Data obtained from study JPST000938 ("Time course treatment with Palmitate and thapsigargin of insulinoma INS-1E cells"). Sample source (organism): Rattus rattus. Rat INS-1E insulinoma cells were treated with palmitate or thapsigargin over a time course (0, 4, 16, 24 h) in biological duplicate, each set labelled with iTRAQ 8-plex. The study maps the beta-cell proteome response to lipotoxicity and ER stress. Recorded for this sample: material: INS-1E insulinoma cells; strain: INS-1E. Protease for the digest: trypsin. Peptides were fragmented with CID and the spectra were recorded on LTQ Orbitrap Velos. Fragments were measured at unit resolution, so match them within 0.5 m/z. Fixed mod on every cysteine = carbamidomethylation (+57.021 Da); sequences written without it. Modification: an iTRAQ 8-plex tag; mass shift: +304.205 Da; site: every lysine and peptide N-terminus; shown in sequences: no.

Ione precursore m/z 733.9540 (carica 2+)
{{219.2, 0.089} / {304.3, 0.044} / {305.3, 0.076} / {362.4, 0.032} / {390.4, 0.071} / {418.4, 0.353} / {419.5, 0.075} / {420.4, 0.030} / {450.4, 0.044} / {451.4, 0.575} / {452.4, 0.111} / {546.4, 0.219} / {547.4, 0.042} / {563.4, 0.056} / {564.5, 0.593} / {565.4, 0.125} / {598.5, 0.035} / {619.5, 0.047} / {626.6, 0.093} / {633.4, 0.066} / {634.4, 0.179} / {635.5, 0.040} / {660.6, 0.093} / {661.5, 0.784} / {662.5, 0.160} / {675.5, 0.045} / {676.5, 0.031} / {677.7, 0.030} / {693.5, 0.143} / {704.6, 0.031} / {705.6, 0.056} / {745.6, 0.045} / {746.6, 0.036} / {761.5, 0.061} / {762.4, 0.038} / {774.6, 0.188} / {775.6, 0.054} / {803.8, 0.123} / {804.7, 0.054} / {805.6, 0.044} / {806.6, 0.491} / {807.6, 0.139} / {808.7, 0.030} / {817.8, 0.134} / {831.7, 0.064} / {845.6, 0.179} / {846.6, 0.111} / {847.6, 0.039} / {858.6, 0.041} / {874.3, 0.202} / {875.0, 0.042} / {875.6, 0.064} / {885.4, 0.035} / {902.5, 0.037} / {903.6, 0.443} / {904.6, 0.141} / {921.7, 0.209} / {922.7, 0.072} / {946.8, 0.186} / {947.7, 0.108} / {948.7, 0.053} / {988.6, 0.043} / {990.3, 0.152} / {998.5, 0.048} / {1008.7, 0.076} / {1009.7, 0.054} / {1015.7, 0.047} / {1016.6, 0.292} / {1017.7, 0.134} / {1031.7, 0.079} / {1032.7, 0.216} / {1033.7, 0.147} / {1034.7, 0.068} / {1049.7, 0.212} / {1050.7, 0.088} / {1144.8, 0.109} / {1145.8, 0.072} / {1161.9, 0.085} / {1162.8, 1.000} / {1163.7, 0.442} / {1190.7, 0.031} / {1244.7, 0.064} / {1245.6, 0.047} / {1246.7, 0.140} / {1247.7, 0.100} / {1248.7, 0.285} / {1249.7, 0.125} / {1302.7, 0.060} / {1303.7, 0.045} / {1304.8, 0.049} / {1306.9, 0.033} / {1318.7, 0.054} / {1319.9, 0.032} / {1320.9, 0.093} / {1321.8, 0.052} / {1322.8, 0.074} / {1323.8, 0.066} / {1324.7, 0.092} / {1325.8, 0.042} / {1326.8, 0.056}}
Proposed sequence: LQDLELK, 98%
Formula: C52[13C]14H115N15[15N]2O19
Measured neutral mass: 1465.893 Da
Residues the ladder does not order: none
Identified fragments: 390.4: a1 | 418.4: b1 | 419.5: b1+i | 451.4: y1 | 452.4: y1+i | 546.4: b2 | 564.5: y2 | 565.4: y2+i | 633.4: a3 | 661.5: b3 | 662.5: b3+i | 675.5: y3-H2O | 693.5: y3 | 774.6: b4 | 775.6: b4+i | 806.6: y4 | 807.6: y4+i | 875.6: a5 | 903.6: b5 | 921.7: y5 | 922.7: y5+i | 1016.6: b6 | 1017.7: b6+i | 1031.7: y6-H2O | 1032.7: y6-NH3 | 1033.7: y6-NH3+i | 1049.7: y6 | 1050.7: y6+i